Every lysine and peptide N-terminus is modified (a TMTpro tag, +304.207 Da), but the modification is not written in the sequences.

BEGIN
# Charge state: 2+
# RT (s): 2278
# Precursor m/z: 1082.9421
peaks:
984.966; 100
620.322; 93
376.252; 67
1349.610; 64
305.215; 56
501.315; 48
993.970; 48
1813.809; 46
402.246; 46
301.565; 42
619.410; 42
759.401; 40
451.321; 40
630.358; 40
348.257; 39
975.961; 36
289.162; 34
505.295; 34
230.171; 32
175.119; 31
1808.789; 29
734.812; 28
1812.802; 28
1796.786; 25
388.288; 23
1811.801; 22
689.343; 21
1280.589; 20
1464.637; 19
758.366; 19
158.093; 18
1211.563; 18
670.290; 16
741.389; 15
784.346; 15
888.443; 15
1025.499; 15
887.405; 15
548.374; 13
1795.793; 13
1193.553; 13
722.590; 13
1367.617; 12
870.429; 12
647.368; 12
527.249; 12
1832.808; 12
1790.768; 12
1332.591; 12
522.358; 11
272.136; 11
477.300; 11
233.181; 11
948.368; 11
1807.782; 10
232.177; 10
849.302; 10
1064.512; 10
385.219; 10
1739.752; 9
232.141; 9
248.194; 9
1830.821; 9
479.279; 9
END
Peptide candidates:
1. AEDS(+79.97)S(+79.97)EGHEEEVLGGR (firm)
Formula: C75[13C]7H132N22[15N]2O40P2
Precursor error: +0.6 ppm
Bond coverage: 13 of 15
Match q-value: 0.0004
Protein: Receptor-type tyrosine-protein phosphatase-like N (Ptprn, Q60673)
Residues: 304-319
Species: Mus musculus
Observed mass: 2163.870 Da
What each peak is:
158.093,y1-NH3
175.119,y1
232.141,y2
272.136,y3-NH3
289.162,y3
305.215,whole tag
348.257,a1
376.252,b1
385.219,y4-NH3
402.246,y4
477.300,a2
501.315,y5
505.295,b2
620.322,b3
630.358,y6
689.343,b4-H3PO4
741.389,y7-H2O
759.401,y7
870.429,y8-H2O
888.443,y8
1025.499,y9
1064.512,y10-H2O
1193.553,y11-H2O
1211.563,y11
1280.589,y12-H3PO4

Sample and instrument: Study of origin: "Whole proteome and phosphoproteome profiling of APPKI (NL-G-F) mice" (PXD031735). Sample species: Mus musculus. Sample details: material: brain. Protease used: trypsin. Fragmentation: HCD; instrument: Q Exactive HF.